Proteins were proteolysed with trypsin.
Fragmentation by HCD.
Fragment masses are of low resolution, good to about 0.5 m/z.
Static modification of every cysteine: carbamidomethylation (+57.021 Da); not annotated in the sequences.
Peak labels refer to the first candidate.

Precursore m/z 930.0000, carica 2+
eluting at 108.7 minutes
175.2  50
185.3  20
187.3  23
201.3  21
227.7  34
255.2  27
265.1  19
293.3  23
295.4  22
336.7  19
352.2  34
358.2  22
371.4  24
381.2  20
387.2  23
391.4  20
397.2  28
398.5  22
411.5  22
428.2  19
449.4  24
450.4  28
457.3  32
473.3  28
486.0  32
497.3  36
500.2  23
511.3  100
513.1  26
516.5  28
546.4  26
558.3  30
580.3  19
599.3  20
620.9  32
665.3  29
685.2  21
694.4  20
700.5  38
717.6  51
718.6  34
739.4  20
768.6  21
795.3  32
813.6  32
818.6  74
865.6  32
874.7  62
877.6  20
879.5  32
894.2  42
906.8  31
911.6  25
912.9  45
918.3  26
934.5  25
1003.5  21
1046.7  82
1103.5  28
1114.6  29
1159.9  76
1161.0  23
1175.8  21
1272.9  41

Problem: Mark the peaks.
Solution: 1046.7 [y9], 1159.9 [y10], 818.6 [y7], 717.6 [y6], 175.2 [y1], 1272.9 [y11], 700.5 [b7], 865.6 [y16++], 813.6 [b8], 450.4 [y3], 546.4 [y4-NH3], 1161.0 [y10 M+1]

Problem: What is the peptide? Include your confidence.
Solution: ELASGELIDLTPGLFQR
Posterior probability: 0.99

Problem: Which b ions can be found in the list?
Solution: b7 and b8.

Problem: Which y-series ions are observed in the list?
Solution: y1, y3, y6, y7, y9, y10, y11 and y16.